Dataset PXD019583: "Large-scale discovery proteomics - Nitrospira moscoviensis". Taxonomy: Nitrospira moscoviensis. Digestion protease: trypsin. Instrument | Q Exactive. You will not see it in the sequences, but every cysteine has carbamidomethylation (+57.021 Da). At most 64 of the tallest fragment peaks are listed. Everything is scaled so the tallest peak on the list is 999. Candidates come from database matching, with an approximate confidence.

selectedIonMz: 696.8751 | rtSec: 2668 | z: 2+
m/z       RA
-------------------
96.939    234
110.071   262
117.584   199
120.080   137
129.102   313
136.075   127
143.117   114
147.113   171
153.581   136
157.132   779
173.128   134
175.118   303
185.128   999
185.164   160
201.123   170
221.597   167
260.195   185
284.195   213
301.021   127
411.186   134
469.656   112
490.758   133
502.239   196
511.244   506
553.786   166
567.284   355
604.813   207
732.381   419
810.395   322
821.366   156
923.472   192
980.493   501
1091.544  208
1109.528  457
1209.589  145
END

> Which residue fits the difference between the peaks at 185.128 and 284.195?
The step is 99.067; valine (V) has residue mass 99.068 and matches it.

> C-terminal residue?
Arginine [R].

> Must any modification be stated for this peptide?
No modification to report.

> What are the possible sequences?
ALVEGIDKTGFSR 0.99

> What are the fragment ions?
- 175.118: y1
- 567.284: y5
- 490.758: y9(2+)
- 604.813: y11(2+)
- 185.128: b2
- 284.195: b3
- 1091.544: y10-H2O
- 157.132: a2
- 120.080: immonium F

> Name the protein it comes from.
Putative Nitrite oxidoreductase, beta subunit (NITMOv2_4027, A0A0K2GHK9), residues 149 to 161 (not unique: other genes encoding it, 4).

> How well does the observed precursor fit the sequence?
The expected m/z is 696.8777, making the error -3.8 ppm.

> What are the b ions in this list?
b2 and b3.